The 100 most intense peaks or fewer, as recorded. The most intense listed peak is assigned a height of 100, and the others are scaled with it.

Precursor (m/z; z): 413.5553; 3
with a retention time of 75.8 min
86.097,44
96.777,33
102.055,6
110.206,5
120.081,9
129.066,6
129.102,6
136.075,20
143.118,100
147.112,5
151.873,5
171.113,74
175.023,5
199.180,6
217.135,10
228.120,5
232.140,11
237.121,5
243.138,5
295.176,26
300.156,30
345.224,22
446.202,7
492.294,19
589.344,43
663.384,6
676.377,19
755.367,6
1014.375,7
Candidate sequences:
  AGATYVSPFLGR | very strong
PTMs: none
Calculated mass: 1237.6455 Da
Matched intensity: 74%
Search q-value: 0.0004
From protein: Transaldolase (tal, P19669)
Taxon: Bacillus subtilis
Neutral mass: 1237.644 Da
Order not fixed by the main ion series: A1-G2, A3-V6, G11-R12
Annotation: 86.10 [L/I immonium], 120.08 [F immonium], 129.07 [b2], 136.08 [Y immonium], 143.12 [int LG-CO], 171.11 [int LG], 232.14 [y2], 295.18 [y5 2+], 345.22 [y3], 446.20 [b5-H2O], 492.29 [y4], 589.34 [y5], 676.38 [y6]

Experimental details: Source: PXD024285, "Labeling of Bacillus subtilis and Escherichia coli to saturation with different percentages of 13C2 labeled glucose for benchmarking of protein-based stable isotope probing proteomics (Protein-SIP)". Species listed for the study: Escherichia coli and Bacillus subtilis subsp. subtilis 6051-HGW. Sample details: strain: ATCC 6051; material: cells; medium: Bacillus minimal medium with glucose; treatment: glucose-2-13C labeling; dose: 0% 13C2 glucose (natural abundance). Peptides were produced with trypsin as the protease. Tandem mass spectra were obtained on Q Exactive Plus by means of HCD fragmentation.